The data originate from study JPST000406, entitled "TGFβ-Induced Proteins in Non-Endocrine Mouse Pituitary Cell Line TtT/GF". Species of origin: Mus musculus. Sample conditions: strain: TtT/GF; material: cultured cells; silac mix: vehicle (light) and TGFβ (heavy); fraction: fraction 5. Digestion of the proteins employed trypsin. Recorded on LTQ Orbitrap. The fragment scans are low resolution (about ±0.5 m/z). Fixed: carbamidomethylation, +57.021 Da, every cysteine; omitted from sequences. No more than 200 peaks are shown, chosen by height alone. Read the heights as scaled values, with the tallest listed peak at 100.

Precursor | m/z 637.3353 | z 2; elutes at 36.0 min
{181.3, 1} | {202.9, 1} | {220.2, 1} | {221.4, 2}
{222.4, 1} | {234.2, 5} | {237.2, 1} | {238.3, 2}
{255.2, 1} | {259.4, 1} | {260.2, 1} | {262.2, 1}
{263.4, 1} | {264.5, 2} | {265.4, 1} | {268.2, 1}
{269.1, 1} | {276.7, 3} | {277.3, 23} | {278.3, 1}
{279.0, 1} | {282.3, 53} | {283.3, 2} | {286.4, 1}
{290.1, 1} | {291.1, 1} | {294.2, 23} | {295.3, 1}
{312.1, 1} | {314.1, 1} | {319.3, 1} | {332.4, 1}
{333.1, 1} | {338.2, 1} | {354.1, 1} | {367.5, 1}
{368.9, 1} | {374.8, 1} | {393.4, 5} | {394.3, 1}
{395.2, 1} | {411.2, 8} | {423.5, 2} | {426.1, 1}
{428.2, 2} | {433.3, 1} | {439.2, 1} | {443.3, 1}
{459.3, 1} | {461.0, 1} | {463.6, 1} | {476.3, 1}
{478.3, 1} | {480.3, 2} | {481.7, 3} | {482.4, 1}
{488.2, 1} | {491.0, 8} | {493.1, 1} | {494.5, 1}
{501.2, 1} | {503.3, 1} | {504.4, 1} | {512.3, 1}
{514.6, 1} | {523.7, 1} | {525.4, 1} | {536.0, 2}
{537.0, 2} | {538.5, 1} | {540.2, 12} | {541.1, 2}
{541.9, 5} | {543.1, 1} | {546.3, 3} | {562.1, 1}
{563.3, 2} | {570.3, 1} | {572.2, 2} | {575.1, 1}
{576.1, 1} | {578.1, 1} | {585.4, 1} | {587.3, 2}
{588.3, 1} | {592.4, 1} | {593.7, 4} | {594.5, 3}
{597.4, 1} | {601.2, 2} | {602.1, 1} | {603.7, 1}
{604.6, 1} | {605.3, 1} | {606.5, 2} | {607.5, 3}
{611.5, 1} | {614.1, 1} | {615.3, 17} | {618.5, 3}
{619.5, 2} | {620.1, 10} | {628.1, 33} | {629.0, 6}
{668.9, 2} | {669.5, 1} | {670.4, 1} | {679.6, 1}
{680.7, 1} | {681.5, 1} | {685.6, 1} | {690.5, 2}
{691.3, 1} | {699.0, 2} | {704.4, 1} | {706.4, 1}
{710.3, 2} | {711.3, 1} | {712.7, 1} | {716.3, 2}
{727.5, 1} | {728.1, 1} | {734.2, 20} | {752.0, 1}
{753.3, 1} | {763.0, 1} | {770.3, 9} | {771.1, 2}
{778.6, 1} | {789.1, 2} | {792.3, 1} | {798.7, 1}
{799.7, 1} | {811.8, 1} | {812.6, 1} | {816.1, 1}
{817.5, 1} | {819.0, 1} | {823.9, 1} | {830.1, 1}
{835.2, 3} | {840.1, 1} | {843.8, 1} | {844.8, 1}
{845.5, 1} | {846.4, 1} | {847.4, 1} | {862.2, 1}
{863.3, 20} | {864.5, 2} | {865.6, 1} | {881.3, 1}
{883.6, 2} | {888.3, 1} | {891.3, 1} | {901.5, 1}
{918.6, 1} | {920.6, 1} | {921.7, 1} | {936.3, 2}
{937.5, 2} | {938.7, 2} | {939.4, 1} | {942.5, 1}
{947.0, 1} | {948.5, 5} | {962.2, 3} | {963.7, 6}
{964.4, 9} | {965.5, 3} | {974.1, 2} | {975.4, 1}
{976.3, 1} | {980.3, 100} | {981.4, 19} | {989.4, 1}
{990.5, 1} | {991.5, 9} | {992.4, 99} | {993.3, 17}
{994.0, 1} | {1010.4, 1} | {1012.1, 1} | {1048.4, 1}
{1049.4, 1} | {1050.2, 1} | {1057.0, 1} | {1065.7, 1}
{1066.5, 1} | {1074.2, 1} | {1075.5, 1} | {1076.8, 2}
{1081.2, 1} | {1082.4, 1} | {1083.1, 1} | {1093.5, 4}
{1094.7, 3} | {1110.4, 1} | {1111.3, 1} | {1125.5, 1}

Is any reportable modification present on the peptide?
Yes. On the peptide: a heavy SILAC label on R2 and a heavy SILAC label on R10.

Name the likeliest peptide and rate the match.
  MR(+6)PLTEEETR(+6) (high, 99%)

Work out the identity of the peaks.
282.3 -> y2; 411.2 -> y3; 540.2 -> y4; 770.3 -> y6; 980.3 -> y8; 294.2 -> b2; 734.2 -> b6; 863.3 -> b7; 992.4 -> b8; 1093.5 -> b9; 277.3 -> b2-NH3; 587.3 -> b5-H2O; 964.4 -> a8; 628.1 -> p-H2O^2; 541.1 -> y4+i; 588.3 -> b5-H2O+i; 864.5 -> b7+i; 981.4 -> y8+i; 993.3 -> b8+i

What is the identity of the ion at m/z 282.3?
The identity of the m/z 282.3 peak is y2: the last 2 residues (TR), charge 1+.